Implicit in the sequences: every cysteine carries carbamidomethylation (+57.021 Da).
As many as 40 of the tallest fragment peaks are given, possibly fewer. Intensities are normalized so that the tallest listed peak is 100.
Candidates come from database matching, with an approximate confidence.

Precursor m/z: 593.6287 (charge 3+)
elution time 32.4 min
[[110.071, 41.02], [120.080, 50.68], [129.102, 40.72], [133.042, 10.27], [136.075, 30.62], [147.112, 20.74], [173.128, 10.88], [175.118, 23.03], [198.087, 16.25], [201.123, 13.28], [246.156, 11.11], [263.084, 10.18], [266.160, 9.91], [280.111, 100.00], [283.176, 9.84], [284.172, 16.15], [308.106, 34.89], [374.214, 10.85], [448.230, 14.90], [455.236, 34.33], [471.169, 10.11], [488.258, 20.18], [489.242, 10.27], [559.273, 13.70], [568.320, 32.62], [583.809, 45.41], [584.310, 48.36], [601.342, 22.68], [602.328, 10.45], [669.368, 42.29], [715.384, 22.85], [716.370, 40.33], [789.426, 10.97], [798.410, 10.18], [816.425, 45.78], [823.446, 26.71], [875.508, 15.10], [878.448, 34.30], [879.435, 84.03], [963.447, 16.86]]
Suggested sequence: KDDISLSGM(ox)FTLGNHK
Certainty: 99%
Alternatives: none
PTMs: oxidation on M9; Chemical formula: C76H123N21O26S; Error: -1.5 ppm; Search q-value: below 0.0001; Observed mass: 1777.864 Da; Residues the ladder does not order: K1-S5, L6-M9, G13-N14
Annotation:
110.071 → H immonium
120.080 → F immonium
129.102 → y1-H2O
147.112 → y1
266.160 → y2-H2O
284.172 → y2
455.236 → y4
559.273 → b5
568.320 → y5
669.368 → y6
963.447 → b9

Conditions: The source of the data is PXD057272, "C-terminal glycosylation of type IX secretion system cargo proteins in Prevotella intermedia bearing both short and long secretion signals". Material from Prevotella intermedia ATCC 25611 = DSM 20706 was analysed. Conditions of this sample: strain: ATCC 25611; medium: brain-heart infusion and tryptic soy broth with hemin, vitamin K and cysteine; time: 24 h growth. Proteins were proteolysed with trypsin. The peptides were measured on Orbitrap Fusion Lumos.